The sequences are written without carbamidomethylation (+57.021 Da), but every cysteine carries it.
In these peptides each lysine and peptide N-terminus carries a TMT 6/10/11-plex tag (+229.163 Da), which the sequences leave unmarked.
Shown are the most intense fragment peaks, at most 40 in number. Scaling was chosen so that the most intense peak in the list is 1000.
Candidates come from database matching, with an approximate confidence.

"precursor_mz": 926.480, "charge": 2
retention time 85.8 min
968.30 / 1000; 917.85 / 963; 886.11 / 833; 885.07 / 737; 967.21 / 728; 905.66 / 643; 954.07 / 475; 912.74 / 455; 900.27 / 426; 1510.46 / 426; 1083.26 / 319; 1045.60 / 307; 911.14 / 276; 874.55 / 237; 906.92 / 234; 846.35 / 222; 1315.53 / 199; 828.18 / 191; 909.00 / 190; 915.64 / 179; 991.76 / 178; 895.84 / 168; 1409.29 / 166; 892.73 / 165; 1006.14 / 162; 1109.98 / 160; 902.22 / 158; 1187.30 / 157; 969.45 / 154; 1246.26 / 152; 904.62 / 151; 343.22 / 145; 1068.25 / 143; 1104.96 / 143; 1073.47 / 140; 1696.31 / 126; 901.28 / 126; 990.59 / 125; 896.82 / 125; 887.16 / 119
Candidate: LTYYDGMIQLSYR, 90%
Formula: C82[13C]4H131N18[15N]O24S
Matched intensity: 16%
Bonds covered: 3 of 12
Protein: Cation-independent mannose-6-phosphate receptor (Igf2r, Q07113)
Residues: 691-703
Protein's organism: Mus musculus
Measured neutral mass: 1850.945 Da
Fragment ions: 343.22 = b1 | 917.85 = precursor-H2O 2+ | 967.21 = y8 | 1073.47 = b7

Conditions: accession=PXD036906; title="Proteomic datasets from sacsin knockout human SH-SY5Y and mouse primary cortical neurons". Species of origin: Mus musculus. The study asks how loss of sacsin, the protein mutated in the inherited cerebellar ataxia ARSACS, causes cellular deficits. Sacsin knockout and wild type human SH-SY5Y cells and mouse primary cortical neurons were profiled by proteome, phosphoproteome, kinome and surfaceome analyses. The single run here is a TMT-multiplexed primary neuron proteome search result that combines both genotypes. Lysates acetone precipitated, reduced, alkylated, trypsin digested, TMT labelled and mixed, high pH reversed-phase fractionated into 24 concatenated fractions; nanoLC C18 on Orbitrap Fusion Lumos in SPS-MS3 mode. Proteins were cut into peptides with trypsin. The fragments were produced by CID. Fragment masses are of low resolution, good to about 0.5 m/z.